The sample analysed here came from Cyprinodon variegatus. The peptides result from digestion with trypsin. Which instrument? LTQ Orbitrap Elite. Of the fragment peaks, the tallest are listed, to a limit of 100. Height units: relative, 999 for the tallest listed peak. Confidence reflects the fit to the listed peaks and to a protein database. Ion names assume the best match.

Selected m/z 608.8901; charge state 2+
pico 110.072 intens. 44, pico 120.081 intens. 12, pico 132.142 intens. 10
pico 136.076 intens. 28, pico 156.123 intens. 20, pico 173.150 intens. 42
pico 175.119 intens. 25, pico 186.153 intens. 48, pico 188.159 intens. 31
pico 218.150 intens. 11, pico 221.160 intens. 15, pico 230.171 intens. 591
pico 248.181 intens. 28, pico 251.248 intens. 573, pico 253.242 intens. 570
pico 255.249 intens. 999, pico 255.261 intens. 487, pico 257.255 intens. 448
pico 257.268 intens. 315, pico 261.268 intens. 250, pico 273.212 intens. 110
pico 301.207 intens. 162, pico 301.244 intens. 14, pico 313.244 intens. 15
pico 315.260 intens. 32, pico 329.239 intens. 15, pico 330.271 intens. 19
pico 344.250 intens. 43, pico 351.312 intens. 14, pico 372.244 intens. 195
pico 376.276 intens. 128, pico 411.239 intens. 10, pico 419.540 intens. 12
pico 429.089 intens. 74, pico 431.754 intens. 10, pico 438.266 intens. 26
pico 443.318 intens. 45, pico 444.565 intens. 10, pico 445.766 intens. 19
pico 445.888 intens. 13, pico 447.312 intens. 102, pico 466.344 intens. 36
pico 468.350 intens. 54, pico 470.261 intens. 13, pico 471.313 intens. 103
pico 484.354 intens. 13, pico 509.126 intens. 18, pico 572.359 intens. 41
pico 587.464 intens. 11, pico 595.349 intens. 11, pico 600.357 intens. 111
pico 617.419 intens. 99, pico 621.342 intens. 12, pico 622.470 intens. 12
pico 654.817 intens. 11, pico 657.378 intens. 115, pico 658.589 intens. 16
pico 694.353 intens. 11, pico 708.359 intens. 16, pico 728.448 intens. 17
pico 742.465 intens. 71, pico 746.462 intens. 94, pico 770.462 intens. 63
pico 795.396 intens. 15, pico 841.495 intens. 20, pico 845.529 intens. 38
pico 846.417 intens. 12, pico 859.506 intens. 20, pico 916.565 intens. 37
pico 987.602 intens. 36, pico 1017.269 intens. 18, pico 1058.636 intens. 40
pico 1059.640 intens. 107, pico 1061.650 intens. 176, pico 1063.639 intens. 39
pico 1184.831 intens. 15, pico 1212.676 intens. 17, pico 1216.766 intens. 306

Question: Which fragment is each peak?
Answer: y1 +K[TMT6plex] = 376.276, y2 +A = 447.312, y4 +GL = 617.419, y5 +E = 746.462, y6 +V = 845.529, y7 +A = 916.565, b1 +[TMT6plex]-A = 301.207, b2 +A = 372.244, b3 +V = 471.313, b4 +E = 600.357, b5 +G = 657.378, b6 +L = 770.462, b7 +A = 841.495, y5-H2O = 728.448, a1 = 273.212, a2 = 344.250, a3 = 443.318, a4 = 572.359, a6 = 742.465, p = 1216.766, intact tag = 230.171

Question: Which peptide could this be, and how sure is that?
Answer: [TMT6plex]-AAVEGLAK[TMT6plex], probability 99%

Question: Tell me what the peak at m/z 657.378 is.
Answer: That's b5 at m/z 657.378, in other words the first 5 residues (AAVEG), charge 1+.

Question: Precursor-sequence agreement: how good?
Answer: Error in ppm: +5.2 (calculated m/z 608.8869).